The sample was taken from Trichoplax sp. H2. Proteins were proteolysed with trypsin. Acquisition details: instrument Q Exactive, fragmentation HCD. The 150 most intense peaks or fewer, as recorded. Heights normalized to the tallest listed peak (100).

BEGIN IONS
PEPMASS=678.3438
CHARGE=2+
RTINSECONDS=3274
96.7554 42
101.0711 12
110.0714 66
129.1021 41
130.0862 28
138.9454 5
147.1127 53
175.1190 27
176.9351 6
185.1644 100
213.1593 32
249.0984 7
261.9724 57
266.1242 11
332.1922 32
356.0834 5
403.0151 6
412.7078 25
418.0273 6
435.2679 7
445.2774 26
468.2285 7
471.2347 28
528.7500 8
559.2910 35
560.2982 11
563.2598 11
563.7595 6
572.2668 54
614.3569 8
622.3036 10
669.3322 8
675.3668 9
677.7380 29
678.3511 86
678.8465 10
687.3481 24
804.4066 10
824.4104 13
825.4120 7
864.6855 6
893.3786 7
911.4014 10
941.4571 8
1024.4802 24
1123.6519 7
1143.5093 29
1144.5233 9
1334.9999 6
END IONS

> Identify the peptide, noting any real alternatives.
LVSDHETEIGQK, probability 0.99

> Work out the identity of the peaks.
a_2 185.1644; imm. H 110.0714; y_10(2+) 572.2668; y_1 147.1127; y_1-18 129.1021; y_3 332.1922; b_2 213.1593; y_10 1143.5093; y_8(2+) 471.2347; y_1-17 130.0862; y_4 445.2774; b_9 1024.4802; imm. Q 101.0711; y_10-18(2+) 563.2598; b_8 911.4014; y_7 804.4066; y_6 675.3668; y_9(2+) 528.7500; y_8 941.4571; precursor-18(2+) 669.3322; y_10-18(2+)+i 563.7595

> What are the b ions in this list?
b2, b8 and b9.